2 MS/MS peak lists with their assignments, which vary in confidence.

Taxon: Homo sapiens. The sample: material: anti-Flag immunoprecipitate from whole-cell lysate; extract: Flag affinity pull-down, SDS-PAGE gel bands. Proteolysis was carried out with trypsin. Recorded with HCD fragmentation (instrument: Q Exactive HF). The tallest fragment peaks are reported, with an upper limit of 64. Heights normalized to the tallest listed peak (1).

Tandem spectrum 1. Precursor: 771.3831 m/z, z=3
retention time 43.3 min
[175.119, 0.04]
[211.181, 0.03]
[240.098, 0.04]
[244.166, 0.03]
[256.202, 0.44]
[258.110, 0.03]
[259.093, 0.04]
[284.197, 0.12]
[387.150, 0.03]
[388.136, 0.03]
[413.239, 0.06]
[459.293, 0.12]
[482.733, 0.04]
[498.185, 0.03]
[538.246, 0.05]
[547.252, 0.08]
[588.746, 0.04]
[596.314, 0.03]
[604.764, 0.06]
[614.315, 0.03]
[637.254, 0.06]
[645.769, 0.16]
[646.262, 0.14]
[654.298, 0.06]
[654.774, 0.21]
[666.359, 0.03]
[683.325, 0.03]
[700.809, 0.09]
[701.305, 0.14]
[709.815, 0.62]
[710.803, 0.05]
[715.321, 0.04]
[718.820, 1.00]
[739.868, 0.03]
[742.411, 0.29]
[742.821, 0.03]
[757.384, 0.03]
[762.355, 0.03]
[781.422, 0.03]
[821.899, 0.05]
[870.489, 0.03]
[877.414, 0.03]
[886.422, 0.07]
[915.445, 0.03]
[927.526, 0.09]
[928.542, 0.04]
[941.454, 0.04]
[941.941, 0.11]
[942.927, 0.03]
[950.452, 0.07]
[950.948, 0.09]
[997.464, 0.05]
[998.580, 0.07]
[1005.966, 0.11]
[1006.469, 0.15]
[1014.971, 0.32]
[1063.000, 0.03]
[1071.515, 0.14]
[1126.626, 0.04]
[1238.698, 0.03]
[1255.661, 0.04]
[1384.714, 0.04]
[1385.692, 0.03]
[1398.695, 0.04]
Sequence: (cam)-ILEQEEEEEQAGKPGEPSKK
Confidence: good, 85%
Competing matches: something else, speculative, 15%
Elemental formula: C97H158N26O39 | Bond coverage: 12 of 19 | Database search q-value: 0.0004 | Precursor neutral mass: 2311.127 Da | Order not shown by the fragments: Q10-A11, G12-K13, P14-E16, P17-K20
Assigned peaks: 240.098 -> EQ-H2O internal; 256.202 -> a2; 258.110 -> EQ internal; 259.093 -> EE internal; 284.197 -> b2; 387.150 -> EQE internal; 388.136 -> EEE internal; 413.239 -> b3; 459.293 -> y4; 742.411 -> y7; 757.384 -> y14 2+; 821.899 -> y15 2+; 877.414 -> y16-H2O 2+; 886.422 -> y16 2+; 927.526 -> y9; 941.454 -> y17-H2O 2+; 941.941 -> y17-NH3 2+; 950.452 -> y17 2+; 950.948 -> y17 2+ M+1; 1005.966 -> y18-H2O 2+; 1006.469 -> y18-NH3 2+; 1014.971 -> y18 2+; 1063.000 -> y19-NH3 2+; 1071.515 -> y19 2+; 1126.626 -> y11; 1255.661 -> y12; 1384.714 -> y13

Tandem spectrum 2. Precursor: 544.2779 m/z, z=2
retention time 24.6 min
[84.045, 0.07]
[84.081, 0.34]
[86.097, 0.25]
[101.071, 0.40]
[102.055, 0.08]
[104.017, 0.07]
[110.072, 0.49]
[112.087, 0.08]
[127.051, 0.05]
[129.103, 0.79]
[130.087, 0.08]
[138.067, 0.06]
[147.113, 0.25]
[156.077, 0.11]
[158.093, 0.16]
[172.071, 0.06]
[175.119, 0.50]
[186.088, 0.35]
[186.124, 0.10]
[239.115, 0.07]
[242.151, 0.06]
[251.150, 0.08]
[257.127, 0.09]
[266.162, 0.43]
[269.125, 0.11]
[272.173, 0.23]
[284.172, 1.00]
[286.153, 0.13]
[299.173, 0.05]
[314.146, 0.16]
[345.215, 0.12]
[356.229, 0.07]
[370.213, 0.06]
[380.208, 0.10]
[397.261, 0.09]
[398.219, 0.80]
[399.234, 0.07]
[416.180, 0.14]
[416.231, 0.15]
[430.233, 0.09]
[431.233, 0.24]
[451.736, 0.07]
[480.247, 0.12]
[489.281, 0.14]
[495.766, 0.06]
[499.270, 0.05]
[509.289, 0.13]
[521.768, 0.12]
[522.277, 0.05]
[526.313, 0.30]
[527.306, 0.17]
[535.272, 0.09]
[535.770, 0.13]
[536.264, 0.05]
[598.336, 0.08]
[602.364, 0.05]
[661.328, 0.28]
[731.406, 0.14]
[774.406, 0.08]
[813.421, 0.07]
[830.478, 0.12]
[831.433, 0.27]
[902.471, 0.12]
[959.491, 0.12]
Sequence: (cam)-AGAGLGDGERK
Confidence: fair, 75%
Competing matches: something else, speculative, 25%
Precursor neutral mass: 1086.541 Da
Assigned peaks: 84.045 -> E-H2O immonium; 84.081 -> K-NH3 immonium; 86.097 -> L/I immonium; 101.071 -> a1; 102.055 -> E immonium; 112.087 -> R-NH3 immonium; 129.103 -> y1-H2O; 130.087 -> y1-NH3; 147.113 -> y1; 158.093 -> a2; 186.088 -> b2; 239.115 -> b3-H2O; 242.151 -> AGL internal; 257.127 -> b3; 286.153 -> a4; 299.173 -> GAGL internal; 314.146 -> b4; 451.736 -> y9 2+; 480.247 -> y10 2+; 489.281 -> y4; 535.272 -> precursor-H2O 2+; 535.770 -> precursor-NH3 2+; 661.328 -> y6; 774.406 -> y7; 813.421 -> y8-H2O; 831.433 -> y8; 902.471 -> y9; 959.491 -> y10